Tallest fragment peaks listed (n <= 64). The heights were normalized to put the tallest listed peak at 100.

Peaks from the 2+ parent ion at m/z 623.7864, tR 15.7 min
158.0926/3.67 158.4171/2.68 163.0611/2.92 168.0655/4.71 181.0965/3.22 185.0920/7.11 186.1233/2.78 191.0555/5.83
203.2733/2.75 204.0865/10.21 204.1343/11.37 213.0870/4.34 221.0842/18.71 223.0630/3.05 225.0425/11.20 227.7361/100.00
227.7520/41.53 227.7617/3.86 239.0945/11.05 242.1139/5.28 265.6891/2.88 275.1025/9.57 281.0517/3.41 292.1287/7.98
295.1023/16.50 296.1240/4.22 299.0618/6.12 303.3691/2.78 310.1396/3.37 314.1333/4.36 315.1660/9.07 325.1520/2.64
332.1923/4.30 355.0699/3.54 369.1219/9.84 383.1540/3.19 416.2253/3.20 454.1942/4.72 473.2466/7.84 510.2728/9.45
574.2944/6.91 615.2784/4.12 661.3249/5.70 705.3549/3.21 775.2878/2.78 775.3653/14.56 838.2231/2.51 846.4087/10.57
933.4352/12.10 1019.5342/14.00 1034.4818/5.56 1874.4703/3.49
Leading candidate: DPTSANSTGPSGR (high)
Modifications: none | Theoretical neutral mass: 1245.5586 Da | Error: -0.2 ppm | Intensity explained: 23% | Cleavages seen: 8 of 12 | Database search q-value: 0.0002
Matched peaks: 158.09 (y(1)-NH3), 185.09 (a(2)), 213.09 (b(2)), 242.11 (internal GPS), 296.12 (b(3)-H2O), 314.13 (b(3)), 383.15 (b(4)-H2O), 416.23 (y(4)), 454.19 (b(5)-H2O), 473.25 (y(5)), 574.29 (y(6)), 615.28 (p-NH3^2), 661.32 (y(7)), 775.37 (y(8)), 846.41 (y(9)), 933.44 (y(10)), 1034.48 (y(11))

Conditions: Protease: trypsin. Acquired with HCD fragmentation.